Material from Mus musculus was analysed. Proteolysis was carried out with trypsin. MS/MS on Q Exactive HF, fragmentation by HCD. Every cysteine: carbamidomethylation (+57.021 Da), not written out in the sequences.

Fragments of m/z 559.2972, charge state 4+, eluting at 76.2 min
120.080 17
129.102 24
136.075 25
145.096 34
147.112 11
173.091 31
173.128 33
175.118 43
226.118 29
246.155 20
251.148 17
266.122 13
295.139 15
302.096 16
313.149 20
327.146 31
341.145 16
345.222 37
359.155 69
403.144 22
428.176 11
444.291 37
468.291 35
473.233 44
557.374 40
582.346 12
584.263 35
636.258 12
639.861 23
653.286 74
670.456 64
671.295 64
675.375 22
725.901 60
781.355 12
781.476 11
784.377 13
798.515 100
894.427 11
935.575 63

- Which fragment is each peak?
  internal TA-CO at 145.096, internal TA at 173.091, y1 at 175.118, b2-H2O at 226.118, y2 at 246.155, internal LH at 251.148, internal HQ at 266.122, internal PQS-H2O at 295.139, internal ADD at 302.096, internal PQS at 313.149, b6-H2O++ at 327.146, b3-H2O at 341.145, y3 at 345.222, b3 at 359.155, internal TADD at 403.144, internal DPQS at 428.176, y4 at 444.291, y8++ at 468.291, y5 at 557.374, y10++ at 582.346, b5 at 584.263, y11++ at 639.861, b6-H2O at 653.286, y6 at 670.456, b6 at 671.295, y12++ at 675.375, y13++ at 725.901, b7 at 784.377, y7 at 798.515, y8 at 935.575

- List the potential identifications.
  KDDPQSITADDLHQLLVVAR (99%)

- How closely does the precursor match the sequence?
  Using the theoretical m/z of 559.2998, one obtains an error of -4.7 ppm.

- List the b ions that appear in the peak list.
  b3, b5, b6 and b7.

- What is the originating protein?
  Mini-chromosome maintenance complex-binding protein (Mcmbp, Q8R3C0), residues 582 to 601.